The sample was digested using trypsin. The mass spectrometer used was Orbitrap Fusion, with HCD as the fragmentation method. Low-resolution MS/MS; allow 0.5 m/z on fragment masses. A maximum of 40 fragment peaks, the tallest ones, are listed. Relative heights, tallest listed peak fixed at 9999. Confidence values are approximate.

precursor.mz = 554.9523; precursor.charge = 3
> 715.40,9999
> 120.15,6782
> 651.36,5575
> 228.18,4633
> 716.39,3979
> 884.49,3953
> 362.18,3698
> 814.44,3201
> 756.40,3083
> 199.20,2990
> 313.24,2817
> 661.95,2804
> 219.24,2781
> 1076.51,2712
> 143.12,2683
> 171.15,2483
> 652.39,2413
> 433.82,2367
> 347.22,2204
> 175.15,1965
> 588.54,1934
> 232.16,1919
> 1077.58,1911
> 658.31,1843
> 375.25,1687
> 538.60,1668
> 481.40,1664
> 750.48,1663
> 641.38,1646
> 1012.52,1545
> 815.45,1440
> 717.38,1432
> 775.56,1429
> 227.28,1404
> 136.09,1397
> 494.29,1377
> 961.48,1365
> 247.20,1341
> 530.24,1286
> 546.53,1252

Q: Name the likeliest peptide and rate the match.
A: LGGIFVDFVGGAM(+15.99)AHR, probability 99%

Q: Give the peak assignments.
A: y7 (715.40) | imm F (120.15) | b3 (228.18) | y7 isotope (716.39) | y8 (814.44) | a4 (313.24) | y12++ (661.95) | y10 (1076.51) | a2 (143.12) | b2 (171.15) | y1 (175.15) | y11++ (588.54) | y10 isotope (1077.58) | y6 (658.31) | y10++ (538.60) | y9++ (481.40) | y8 isotope (815.45) | y15++ (775.56) | b10-H2O++ (494.29) | y9 (961.48) | y4 (530.24)

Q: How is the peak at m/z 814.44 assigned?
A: mz=814.44; ion=y8; description=the last 8 residues (VGGAMAHR), charge 1+

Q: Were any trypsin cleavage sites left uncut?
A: The peptide contains none.